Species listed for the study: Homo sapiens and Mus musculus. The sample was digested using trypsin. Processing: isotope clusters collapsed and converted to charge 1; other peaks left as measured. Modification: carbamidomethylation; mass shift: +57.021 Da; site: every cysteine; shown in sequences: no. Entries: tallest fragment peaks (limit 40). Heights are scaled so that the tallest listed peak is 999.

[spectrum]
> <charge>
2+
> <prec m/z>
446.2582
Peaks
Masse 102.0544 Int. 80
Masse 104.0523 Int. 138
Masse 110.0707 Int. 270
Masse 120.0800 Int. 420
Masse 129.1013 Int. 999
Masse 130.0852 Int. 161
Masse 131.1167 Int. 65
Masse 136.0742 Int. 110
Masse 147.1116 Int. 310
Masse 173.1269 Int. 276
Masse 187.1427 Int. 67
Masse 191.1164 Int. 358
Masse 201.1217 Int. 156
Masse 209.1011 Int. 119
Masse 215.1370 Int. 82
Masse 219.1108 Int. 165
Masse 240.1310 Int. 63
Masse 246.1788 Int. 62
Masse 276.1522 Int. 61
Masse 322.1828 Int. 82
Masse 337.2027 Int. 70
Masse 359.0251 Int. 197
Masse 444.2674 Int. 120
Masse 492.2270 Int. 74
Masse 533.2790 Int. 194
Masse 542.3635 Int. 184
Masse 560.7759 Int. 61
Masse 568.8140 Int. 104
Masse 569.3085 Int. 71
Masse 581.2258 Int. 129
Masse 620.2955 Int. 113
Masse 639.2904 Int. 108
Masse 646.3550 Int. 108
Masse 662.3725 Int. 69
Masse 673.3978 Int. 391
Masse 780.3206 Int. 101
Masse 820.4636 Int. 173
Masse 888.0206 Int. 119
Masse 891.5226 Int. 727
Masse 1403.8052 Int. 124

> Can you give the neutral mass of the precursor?
890.502 Da, obtained as 2 × (m/z − 1.00728).

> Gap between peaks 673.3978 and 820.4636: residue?
The residue mass of phenylalanine (F) is 147.0684, which matches the gap of 147.0658.

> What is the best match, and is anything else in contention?
1. AFMGPLKK (98%)

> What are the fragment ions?
mz,ion
104.05,imm M
120.08,imm F
129.10,y1-H2O
130.09,y1-NH3
147.11,y1
191.12,a2
219.11,b2
337.20,y6²⁺
542.36,y5
673.40,y6
820.46,y7

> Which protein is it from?
Large ribosomal subunit protein uL3 (RPL3, P39023, Homo sapiens), residues 387 to 394 (other genes whose proteins hold it: 1).